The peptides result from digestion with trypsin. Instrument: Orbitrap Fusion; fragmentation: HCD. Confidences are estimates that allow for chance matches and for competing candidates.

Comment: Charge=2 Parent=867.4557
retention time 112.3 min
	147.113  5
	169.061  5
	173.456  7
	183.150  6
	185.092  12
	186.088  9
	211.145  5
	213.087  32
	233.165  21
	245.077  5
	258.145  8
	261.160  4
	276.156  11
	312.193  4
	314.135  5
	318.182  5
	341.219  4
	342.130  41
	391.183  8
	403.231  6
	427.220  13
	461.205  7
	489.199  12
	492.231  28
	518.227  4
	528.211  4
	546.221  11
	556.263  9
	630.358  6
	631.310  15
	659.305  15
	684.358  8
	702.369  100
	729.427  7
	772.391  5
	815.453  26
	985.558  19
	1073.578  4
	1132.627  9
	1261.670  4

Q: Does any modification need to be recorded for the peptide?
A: None to report.

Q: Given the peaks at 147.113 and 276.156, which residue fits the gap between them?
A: The gap comes to 129.043. The residue that fits is glutamate (E), residue mass 129.043.

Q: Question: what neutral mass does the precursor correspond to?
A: Computed: 1732.897 Da. Method: (m/z − 1.00728) × 2.

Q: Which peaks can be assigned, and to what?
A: 147.113 y1 | 183.150 internal LP-CO | 185.092 internal PD-CO | 211.145 internal LP | 213.087 internal PD | 233.165 a2 | 245.077 internal DE | 258.145 y2-H2O | 261.160 b2 | 276.156 y2 | 312.193 internal PIT | 318.182 internal FGI | 342.130 internal PDE | 391.183 y3 | 427.220 internal PITD | 489.199 internal PDEF | 492.231 y4 | 546.221 internal PDEFG | 556.263 internal PITDE | 659.305 internal PDEFGI | 684.358 y6-H2O | 702.369 y6 | 815.453 y7 | 985.558 y9 | 1132.627 y10 | 1261.670 y11

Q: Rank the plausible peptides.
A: FLPDEFGIIPITDEK (0.99)

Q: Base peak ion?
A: The ion y6 gives the peak at m/z 702.369; it corresponds to the last 6 residues (PITDEK), charge 1+.

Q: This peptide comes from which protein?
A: site-specific DNA-methyltransferase (adenine-specific) (HMPREF0397_1331, D5RDP6), residues 1018 to 1032.

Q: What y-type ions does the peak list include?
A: y1, y2, y3, y4, y6, y7, y9, y10 and y11.